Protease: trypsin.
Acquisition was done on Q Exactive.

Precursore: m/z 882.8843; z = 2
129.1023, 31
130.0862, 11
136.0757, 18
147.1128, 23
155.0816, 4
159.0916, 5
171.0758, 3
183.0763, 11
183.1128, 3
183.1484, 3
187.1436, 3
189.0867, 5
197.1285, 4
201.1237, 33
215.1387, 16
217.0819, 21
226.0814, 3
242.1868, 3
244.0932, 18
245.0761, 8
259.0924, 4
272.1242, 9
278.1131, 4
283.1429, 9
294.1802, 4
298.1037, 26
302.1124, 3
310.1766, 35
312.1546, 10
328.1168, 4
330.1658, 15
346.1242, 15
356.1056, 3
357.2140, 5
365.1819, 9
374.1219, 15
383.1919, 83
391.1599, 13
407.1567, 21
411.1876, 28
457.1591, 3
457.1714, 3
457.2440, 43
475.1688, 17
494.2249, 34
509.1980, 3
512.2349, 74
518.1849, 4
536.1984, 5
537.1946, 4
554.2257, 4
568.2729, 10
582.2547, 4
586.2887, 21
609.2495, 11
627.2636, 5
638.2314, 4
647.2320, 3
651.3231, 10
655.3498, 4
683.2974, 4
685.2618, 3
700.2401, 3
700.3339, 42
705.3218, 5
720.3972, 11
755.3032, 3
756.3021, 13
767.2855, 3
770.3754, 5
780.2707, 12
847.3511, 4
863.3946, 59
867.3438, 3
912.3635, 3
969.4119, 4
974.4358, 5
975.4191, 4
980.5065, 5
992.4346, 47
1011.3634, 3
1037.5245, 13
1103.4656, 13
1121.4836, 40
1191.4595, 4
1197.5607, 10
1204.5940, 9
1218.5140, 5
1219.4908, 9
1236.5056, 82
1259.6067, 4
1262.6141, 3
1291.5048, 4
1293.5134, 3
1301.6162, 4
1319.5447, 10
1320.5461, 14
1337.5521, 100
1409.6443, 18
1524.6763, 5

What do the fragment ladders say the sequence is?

Precursor (2+) at m/z 882.8843: neutral mass 1763.754 Da.

Take water plus a proton (19.018) as the start and read the y series from the C-terminus:
y1 147.1128: +128.0950 = K
y2 310.1766: +163.0638 = Y
y3 457.2440: +147.0674 = F
y4 586.2887: +129.0447 = E
y5 700.3339: +114.0452 = N
y6 863.3946: +163.0607 = Y
y7 992.4346: +129.0400 = E
y8 1121.4836: +129.0490 = E
y9 1236.5056: +115.0220 = D
y10 1337.5521: +101.0465 = T
From the final y ion to the whole peptide (MH+): 427.21 = an unread stretch

Putting the steps together: (427.21 Da)TDEEYNEFYK. This is not a full sequence.

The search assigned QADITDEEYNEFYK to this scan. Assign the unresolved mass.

QADI accounts for the 427.21 gap (calc. 427.207).
Its calculated mass is 1763.753 Da, and the precursor gives 1763.754.

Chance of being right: 99%
Peak identities: 147.11 = y1; 310.18 = y2; 457.24 = y3; 586.29 = y4; 700.33 = y5; 863.39 = y6; 992.43 = y7; 1121.48 = y8; 1236.51 = y9; 1337.55 = y10; 129.10 = y1-18; 130.09 = y1-17; 568.27 = y4-18; 683.30 = y5-17; 974.44 = y7-18; 975.42 = y7-17; 1103.47 = y8-18; 1219.49 = y9-17; 1319.54 = y10-18; 183.08 = b2-17; 298.10 = b3-17; 411.19 = b4-17; 512.23 = b5-17; 627.26 = b6-17; 756.30 = b7-17; 1291.50 = b11-17; 187.14 = int IT-28; 189.09 = int TD-28; 197.13 = int IT-18; 215.14 = int IT; 217.08 = int TD; 226.08 = int NE-18; 244.09 = int NE; 245.08 = int DE; 259.09 = int EE; 278.11 = int YN; 312.15 = int DIT-18; 328.12 = int TDE-18; 330.17 = int DIT; 346.12 = int TDE; 374.12 = int DEE; 391.16 = int NEF; 407.16 = int EYN; 475.17 = int TDEE; 536.20 = int EEYN; 554.23 = int YNEF; 136.08 = imm Y; 1320.55 = y10-18 M+1
Likely also present: LKDPDC(cam)GPLDVDFFK, charge 2, m/z 883.43; its peaks: 242.19 = b2; 294.18 = y2; 357.21 = b3; 655.35 = y5; 770.38 = y6; 980.51 = y8; 1037.52 = y9; 1197.56 = y10; 1409.64 = y12; 1524.68 = y13